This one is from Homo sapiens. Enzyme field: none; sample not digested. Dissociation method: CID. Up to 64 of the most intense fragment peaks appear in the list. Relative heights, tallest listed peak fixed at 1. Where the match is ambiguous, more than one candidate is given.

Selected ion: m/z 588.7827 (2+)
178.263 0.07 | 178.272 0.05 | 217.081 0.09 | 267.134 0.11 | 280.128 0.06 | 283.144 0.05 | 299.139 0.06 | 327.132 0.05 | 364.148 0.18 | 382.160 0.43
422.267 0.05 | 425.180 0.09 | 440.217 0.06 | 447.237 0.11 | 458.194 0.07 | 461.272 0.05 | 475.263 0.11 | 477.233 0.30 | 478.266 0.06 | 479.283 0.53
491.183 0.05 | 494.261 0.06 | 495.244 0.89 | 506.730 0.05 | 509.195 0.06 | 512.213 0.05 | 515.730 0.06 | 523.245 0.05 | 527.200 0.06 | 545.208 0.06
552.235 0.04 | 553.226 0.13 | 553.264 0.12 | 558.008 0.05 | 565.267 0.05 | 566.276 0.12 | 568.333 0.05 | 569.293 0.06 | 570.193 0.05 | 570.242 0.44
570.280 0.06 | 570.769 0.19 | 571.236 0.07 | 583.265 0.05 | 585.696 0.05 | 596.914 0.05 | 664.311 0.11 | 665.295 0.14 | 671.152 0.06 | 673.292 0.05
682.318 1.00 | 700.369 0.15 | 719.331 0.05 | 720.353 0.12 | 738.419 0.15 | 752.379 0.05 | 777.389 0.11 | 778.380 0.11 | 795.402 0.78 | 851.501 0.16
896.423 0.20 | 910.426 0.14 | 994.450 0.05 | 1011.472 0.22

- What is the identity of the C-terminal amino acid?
  F, that is, phenylalanine.

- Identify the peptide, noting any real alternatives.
  FYNSGLLDTF
Confidence: high

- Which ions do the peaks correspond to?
  217.081 -> DT internal; 267.134 -> y2; 283.144 -> a2; 364.148 -> y3-H2O; 382.160 -> y3; 425.180 -> b3; 477.233 -> y4-H2O; 495.244 -> y4; 512.213 -> b4; 664.311 -> b6-H2O; 665.295 -> b6-NH3; 682.318 -> b6; 752.379 -> y7; 777.389 -> b7-H2O; 778.380 -> b7-NH3; 795.402 -> b7; 910.426 -> b8; 994.450 -> b9-NH3; 1011.472 -> b9